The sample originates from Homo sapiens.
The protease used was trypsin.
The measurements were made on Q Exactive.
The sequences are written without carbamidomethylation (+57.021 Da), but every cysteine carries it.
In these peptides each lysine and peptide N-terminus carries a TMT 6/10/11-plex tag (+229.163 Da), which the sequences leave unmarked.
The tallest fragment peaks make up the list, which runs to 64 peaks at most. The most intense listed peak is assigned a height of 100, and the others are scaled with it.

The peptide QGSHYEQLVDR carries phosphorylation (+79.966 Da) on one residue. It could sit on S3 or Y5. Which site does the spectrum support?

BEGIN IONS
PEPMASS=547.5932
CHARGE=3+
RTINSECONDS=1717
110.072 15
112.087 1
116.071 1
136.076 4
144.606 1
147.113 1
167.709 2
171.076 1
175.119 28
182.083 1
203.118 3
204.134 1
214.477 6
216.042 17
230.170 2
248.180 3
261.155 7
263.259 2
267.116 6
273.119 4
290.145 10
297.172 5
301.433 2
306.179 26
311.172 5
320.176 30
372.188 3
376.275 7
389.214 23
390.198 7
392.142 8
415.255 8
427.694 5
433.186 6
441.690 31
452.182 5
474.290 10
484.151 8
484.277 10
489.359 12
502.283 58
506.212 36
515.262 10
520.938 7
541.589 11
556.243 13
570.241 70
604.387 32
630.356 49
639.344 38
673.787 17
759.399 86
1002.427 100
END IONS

The site of modification is Y5; the peptide is QGSHY[+79.9663]EQLVDR. The signal assigned to b3 at 502.283, b4 at 639.344 and y7 at 1002.427 is compatible with Y5 and not with S3.

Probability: 99%
Matched peaks: 110.072 [immonium H], 112.087 [immonium R-NH3], 136.076 [immonium Y], 175.119 [y1], 216.042 [immonium Y(ph)], 230.170 [intact tag], 273.119 [y2-NH3], 290.145 [y2], 311.172 [b4-H2O 2+], 320.176 [b4 2+], 372.188 [y3-NH3], 389.214 [y3], 415.255 [b2], 441.690 [b5 2+], 474.290 [a3], 484.277 [b3-H2O], 502.283 [b3], 506.212 [b6 2+], 541.589 [prec-H2O 3+], 570.241 [b7 2+], 630.356 [y5], 639.344 [b4], 759.399 [y6], 1002.427 [y7]